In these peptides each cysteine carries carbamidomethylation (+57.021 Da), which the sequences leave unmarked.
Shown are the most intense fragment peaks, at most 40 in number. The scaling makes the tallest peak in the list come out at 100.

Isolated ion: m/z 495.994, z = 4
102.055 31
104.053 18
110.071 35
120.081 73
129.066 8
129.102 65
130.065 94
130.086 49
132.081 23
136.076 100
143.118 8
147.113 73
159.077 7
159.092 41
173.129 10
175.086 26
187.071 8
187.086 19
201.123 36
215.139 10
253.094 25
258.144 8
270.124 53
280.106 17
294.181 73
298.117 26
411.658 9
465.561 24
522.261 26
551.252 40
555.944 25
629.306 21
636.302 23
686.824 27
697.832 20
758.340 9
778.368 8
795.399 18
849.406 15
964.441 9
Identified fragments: 147.113 y1, 294.181 y2, 795.399 y6, 629.306 y10(2+), 697.832 y11(2+), 465.561 y11(3+), 522.261 y13(3+), 555.944 y14(3+), 129.102 y1-18, 130.086 y1-17, 778.368 y6-17, 298.117 b2-18, 102.055 a1, 159.077 int TG, 187.071 int DA, 253.094 int HD, 110.071 imm H, 120.081 imm F, 136.076 imm Y, 159.092 imm W
Leading candidate: EWTGLHDAYLETRDFK, probability 90%
Mods: none
Calculated monoisotopic mass: 1979.9377 Da
Explained intensity: 62%
Bonds covered: 7 of 15
Organism: Homo sapiens
Neutral mass: 1979.947 Da
Order taken from the database: E1-W2, G4-L5, D7-L10, E11-D14

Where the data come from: Species sampled: Homo sapiens. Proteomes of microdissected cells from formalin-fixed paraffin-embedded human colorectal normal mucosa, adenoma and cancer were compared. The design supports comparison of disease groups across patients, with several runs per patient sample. For digestion, trypsin was used. MS/MS fragmentation: HCD.